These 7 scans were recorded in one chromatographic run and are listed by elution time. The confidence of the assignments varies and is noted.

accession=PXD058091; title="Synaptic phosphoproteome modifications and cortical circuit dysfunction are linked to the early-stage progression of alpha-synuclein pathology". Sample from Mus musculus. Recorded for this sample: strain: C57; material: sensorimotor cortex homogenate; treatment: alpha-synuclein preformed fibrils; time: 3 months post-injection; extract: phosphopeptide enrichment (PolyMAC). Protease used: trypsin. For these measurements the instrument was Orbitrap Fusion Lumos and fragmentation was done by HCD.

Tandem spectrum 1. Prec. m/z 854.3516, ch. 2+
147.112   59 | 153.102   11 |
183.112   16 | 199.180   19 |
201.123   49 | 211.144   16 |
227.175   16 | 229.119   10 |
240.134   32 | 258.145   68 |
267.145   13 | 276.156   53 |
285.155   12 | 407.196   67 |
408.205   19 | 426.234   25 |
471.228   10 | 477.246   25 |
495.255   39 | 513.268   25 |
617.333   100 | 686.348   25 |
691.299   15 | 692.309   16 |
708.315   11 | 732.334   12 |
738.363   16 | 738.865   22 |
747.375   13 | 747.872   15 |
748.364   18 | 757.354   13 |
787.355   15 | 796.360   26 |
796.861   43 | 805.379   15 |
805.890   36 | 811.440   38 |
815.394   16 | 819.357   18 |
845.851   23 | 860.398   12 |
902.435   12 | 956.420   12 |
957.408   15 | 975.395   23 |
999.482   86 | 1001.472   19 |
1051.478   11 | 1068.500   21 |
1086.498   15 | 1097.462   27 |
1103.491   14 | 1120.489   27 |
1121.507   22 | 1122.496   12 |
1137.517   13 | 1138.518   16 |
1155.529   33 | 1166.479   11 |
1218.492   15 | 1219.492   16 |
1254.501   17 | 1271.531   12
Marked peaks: 617.33 is y5, 999.48 is y9-98, 258.15 is y2-18, 407.20 is y3, 147.11 is y1, 276.16 is y2, 201.12 is a2, 1097.46 is y9, 686.35 is y6-98, 426.23 is b4-98, 513.27 is b5-98, 408.21 is y7-98^2, 815.39 is y7-98, 211.14 is internal-PL, 902.44 is y8-98, 1166.48 is y10-18, 471.23 is internal-PLME, 229.12 is b2
Leading candidate: EVKS[+79.9663]SPSES[+79.9663]PLMEK
Probability: 70%
Runners-up: EVKSS[+79.9663]PSES[+79.9663]PLMEK (25%)
The fragments leave the site open.

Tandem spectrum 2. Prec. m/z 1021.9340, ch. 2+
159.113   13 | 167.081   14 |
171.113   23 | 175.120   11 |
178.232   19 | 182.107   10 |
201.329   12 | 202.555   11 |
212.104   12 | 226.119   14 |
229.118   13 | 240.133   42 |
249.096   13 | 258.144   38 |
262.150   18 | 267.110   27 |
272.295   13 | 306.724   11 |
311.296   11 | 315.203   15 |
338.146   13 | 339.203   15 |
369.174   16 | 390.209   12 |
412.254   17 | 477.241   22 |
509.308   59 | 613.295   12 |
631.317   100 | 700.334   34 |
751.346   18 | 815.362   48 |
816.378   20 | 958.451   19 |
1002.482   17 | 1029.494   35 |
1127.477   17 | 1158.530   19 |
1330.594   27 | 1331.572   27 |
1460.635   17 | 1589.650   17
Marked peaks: 631.32 is y6, 815.36 is y8-98, 240.13 is b3-18, 258.14 is b3, 1029.49 is y10-98, 700.33 is y7-98, 1330.59 is y13-98, 171.11 is b2, 477.24 is y4, 1158.53 is y11-98, 262.15 is y2, 1127.48 is y10, 339.20 is b4-18, 229.12 is internal-VE, 613.30 is y6-18, 390.21 is y3, 175.12 is y1
Leading candidate: VASVEEGDETLDS[+79.9663]PGSQSR
Probability: 99%
Runners-up: nothing close
Mods: phosphorylation on S13
Precursor mass error: +2.8 ppm
Order not shown by the fragments: V1-A2, V4-E9, T10-S13, P14-G15

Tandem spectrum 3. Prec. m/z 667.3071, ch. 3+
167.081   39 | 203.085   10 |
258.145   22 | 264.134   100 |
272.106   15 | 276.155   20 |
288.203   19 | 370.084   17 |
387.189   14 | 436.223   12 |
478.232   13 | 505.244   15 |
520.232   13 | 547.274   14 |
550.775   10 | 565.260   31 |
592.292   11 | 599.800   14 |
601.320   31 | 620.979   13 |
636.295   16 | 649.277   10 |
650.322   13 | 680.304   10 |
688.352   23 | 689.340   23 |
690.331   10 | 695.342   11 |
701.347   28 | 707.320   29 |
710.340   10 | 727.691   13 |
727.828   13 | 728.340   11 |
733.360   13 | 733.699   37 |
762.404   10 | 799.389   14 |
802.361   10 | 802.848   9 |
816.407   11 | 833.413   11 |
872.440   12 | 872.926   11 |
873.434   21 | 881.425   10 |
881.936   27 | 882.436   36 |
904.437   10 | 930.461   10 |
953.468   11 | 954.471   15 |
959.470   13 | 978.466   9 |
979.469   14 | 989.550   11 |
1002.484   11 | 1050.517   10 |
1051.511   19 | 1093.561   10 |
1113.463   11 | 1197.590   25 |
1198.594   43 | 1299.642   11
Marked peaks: 802.36 is b7, 680.30 is y6, 904.44 is y8-18
Leading candidate: LTTEMPEEFEIAESMSR
Probability: 60%
Runners-up: nothing close

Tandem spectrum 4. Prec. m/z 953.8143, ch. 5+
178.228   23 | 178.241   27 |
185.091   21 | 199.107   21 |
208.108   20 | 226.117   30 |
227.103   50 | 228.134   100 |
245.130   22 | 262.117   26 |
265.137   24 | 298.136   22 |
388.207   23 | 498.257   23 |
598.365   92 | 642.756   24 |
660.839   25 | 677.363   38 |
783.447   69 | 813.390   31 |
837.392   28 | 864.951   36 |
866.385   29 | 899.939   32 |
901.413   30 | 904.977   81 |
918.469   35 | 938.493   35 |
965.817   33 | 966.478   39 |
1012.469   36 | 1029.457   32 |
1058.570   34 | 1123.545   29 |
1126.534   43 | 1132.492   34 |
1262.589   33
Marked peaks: no assignments
Leading candidate: none found

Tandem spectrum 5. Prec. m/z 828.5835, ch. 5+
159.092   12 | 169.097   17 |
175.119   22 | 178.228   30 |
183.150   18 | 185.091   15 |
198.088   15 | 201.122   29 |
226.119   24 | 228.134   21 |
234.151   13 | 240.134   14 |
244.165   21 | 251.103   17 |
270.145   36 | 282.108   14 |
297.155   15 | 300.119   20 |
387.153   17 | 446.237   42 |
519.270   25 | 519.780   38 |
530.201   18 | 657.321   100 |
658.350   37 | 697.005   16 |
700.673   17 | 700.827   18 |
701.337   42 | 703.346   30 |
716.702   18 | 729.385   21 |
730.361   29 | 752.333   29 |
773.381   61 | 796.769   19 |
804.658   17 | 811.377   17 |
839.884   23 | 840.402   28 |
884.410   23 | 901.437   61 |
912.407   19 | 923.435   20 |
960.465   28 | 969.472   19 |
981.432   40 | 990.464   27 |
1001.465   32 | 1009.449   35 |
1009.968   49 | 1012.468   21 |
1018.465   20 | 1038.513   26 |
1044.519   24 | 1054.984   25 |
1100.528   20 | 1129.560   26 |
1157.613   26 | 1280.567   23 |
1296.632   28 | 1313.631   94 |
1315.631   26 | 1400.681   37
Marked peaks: 657.32 is y12^2, 1313.63 is y12, 773.38 is y7, 901.44 is y8, 1400.68 is y13, 658.35 is y6, 1009.45 is b19-17^2, 752.33 is b14-17^2, 1129.56 is y10, 884.41 is y8-17, 839.88 is y15^2, 300.12 is internal-PSD, 923.44 is b17-18^2, 700.83 is y13^2, 387.15 is internal-SPSD, 198.09 is b2-98, 282.11 is internal-PSD-18
Leading candidate: QS[+79.9663]PDHPTLGASVLHITENGPTEVDYSPSDIQDSSLSHK
Probability: 45%
Runners-up: QSPDHPT[+79.9663]LGASVLHITENGPTEVDYSPSDIQDSSLSHK (5%)
The fragments leave the site open.

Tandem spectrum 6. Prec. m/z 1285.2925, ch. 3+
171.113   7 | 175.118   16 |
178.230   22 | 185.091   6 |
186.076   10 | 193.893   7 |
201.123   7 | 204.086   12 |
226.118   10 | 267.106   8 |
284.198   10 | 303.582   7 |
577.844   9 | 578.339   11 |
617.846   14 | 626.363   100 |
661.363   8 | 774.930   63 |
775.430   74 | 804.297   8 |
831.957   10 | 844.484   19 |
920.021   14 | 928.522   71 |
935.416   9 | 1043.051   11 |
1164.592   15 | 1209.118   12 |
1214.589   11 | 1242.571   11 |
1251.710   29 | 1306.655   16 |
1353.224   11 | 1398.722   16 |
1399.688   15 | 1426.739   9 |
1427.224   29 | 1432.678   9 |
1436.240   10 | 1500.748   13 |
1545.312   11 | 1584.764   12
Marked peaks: 626.36 is y12^2, 775.43 is y15^2 iso1, 928.52 is y18^2, 774.93 is y15^2, 1251.71 is y12, 844.48 is y8, 175.12 is y1, 1306.66 is y25^2, 1164.59 is y23-98^2, 617.85 is y12-17^2, 920.02 is y18-17^2, 1043.05 is y20-98^2, 284.20 is b3, 577.84 is y11^2, 1426.74 is y29-98^2, 201.12 is internal-LS, 171.11 is b2, 185.09 is internal-PS
Leading candidate: GLLSQNGSFGPSPVSGGEC[+57.0215]S[+79.9663]PPLPAEPPGRPLSATLSR
Probability: 90%
Runners-up: nothing close
Mods: carbamidomethylation on C19 and phosphorylation on S20
Precursor mass error: +1.3 ppm
Order not shown by the fragments: G1-L2, S4-P13, V14-S20, P21-L23, P24-E26, P28-R30, P31-S37

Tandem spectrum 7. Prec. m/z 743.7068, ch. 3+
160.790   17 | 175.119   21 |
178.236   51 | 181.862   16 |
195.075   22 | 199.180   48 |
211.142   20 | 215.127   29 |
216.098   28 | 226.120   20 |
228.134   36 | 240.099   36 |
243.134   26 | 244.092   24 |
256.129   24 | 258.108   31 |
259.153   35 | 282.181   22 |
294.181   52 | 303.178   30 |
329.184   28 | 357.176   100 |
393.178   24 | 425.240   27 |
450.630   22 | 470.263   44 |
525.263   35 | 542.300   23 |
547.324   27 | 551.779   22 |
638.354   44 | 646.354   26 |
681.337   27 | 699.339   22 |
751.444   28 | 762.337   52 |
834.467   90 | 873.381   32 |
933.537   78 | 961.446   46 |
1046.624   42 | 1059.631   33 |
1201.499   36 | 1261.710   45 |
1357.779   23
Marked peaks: 357.18 is b3, 762.34 is y6, 294.18 is y2, 961.45 is y8, 470.26 is b4, 228.13 is b2, 1201.50 is y10-17, 873.38 is y7-17, 329.18 is a3, 751.44 is b7-18
Leading candidate: INEILSVLEQEAQSS[+79.9663]TLFK
Probability: 40%
Runners-up: INEILSVLEQEAQSST[+79.9663]LFK (25%); INEILSVLEQEAQS[+79.9663]STLFK (15%)
The fragments leave the site open.
Probably co-isolated: LISQIVSSITASLR (2+, m/z 744.44): 175.12 is y1, 834.47 is y8, 933.54 is y9, 1046.62 is y10, 1261.71 is y12